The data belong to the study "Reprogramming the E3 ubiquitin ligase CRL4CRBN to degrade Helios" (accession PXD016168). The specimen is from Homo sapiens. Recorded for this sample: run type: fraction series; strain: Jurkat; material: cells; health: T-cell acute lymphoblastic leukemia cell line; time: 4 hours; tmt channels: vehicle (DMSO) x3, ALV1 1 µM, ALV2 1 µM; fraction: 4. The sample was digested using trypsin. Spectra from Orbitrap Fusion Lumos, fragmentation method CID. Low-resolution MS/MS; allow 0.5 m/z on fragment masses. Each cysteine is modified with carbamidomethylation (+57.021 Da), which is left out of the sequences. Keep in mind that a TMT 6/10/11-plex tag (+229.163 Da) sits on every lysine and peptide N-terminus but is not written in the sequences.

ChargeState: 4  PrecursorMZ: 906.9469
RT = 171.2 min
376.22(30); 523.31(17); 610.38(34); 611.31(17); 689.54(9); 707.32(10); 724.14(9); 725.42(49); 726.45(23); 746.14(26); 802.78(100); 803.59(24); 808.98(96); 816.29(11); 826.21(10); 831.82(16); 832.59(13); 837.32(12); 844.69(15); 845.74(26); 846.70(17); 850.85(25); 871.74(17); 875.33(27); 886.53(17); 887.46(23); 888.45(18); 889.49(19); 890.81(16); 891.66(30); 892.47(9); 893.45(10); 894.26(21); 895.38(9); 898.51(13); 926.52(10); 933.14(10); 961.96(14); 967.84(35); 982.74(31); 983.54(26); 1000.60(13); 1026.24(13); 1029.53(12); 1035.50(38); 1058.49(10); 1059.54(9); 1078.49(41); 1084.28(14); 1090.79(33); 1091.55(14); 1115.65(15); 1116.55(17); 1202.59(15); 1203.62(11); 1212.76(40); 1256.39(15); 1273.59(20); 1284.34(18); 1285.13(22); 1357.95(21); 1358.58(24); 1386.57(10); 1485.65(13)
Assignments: y1 376.22, y2 523.31, y3 610.38, y4 725.42, y6 1058.49, y8 1202.59, y15^2+ 967.84, b8^2+ 689.54, b9^2+ 746.14, b10^2+ 802.78, b14^2+ 982.74, b15^2+ 1026.24, b16^2+ 1090.79, b20^2+ 1284.34, b21^2+ 1357.95, y4-H2O 707.32, y5-H2O 893.45, y7 or b6-H2O 1115.65, y3 M+1 611.31, y4 M+1 726.45, y8 M+1 1203.62
Top hit: KADM[+15.9949]VNEDLLSDGTSENESGFWDSFK (prob. 99%)
Modified residues: oxidation on M4 | Calculated mass: 3623.7546 Da | Mass error: +1.1 ppm | Explained intensity: 38% | Source protein: UDP-glucose:glycoprotein glucosyltransferase 1 (UGGT1, Q9NYU2) | Organism: Homo sapiens | Measured neutral mass: 3623.758 Da